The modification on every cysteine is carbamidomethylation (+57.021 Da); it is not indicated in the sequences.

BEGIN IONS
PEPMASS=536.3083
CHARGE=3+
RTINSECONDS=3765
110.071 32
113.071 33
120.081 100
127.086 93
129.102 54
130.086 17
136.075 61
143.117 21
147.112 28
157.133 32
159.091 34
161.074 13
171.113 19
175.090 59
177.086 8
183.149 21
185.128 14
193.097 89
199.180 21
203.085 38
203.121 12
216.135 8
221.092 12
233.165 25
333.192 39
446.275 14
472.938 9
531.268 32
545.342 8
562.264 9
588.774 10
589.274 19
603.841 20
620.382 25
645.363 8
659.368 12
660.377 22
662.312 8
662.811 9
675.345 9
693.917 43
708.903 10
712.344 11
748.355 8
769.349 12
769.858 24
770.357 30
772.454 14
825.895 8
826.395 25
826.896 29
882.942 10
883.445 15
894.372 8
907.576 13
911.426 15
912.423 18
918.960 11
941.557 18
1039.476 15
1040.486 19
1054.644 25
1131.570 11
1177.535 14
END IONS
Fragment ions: 147.112 (y1), 333.192 (y2), 446.275 (y3), 545.342 (y4), 620.382 (y10++), 693.917 (y11++), 221.092 (b2), 129.102 (y1-H2O), 130.086 (y1-NH3), 203.085 (b2-H2O), 193.097 (a2), 120.081 (Imm-F), 136.075 (Imm-Y), 159.091 (Imm-W)
Best match: GYFTLRQPVVLWK - confident, 99%
PTMs: none | Precursor error: -0.0 ppm | Explained intensity: 37% | Cleavages seen: 6 of 12 | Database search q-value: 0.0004 | Protein: General transcription factor 3C polypeptide 4 (Gtf3c4, Q8BMQ2) | Position in protein: 348-360 | Protein's organism: Mus musculus | Observed mass: 1605.903 Da | Order not shown by the fragments: G1-Y2, T4-V9

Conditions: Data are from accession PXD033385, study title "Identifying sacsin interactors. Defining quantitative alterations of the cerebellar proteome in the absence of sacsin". Organisms in this study: Homo sapiens and Mus musculus. Experimental condition: strain: C57BL/6; material: cerebellum; genotype: wild type; extract: whole tissue lysate (8 M urea); method: Orbitrap Exploris 480. Digestion protease: trypsin. Fragmentation | HCD.